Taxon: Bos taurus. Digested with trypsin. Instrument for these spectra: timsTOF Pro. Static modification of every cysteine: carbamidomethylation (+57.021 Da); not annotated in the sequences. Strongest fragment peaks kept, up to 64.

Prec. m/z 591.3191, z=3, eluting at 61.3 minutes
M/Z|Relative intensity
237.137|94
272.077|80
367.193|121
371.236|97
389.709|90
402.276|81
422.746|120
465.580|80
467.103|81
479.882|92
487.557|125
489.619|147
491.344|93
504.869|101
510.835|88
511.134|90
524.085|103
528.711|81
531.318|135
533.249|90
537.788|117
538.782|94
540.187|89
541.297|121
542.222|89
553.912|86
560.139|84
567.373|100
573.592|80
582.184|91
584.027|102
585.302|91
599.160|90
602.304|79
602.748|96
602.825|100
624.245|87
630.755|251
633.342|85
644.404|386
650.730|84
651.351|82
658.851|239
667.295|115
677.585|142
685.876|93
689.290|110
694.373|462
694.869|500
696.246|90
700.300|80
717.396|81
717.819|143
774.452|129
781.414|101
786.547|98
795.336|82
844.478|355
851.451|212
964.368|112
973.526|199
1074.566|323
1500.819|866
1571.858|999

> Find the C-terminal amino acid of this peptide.
Lysine (K)

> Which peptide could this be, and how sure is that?
AEALAIETEAELERVK (confident)

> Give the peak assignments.
1571.858: y14, 1500.819: y13, 694.869: y12++ isotope, 694.373: y12++, 644.404: y5, 844.478: y7, 1074.566: y9, 658.851: y11++, 973.526: y8, 531.318: y4, 367.193: b4-H2O, 422.746: y7++, 537.788: y9++, 781.414: b8-H2O, 585.302: p-H2O+++, 402.276: y3, 602.304: y10++

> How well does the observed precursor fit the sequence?
The computed m/z is 591.3194; the error is therefore -0.5 ppm.

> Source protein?
Major vault protein (MVP, Q3SYU9), residues 748 to 763.

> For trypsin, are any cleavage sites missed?
1 in total, after R14.

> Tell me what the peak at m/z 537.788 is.
The ion observed at m/z 537.788 is y9++. It represents the last 9 residues (TEAELERVK), charge 2+.